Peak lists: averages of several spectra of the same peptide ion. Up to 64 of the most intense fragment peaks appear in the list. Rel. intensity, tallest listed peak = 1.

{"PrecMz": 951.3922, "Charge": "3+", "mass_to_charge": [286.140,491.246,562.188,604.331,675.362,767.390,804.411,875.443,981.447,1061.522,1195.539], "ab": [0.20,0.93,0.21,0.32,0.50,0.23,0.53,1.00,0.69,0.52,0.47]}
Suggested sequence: SDMNNPADDNN[+0.9840]GAMDDLWAEALSEQK (prob. 75%); alternatively SDMNNPADDN[+0.9840]NGAMDDLWAEALSEQK (prob. 15%)
Protein: Flagellar motor switch protein FliN (fliN, P15070) | Protein's organism: Escherichia coli
Identified fragments, assuming the first:
y4: 491.246
y5: 604.331
y6: 675.362
y7: 804.411
y8: 875.443
y9: 1061.522
b5: 562.188

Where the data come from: Sample from Escherichia coli. Fragmentation was carried out by HCD.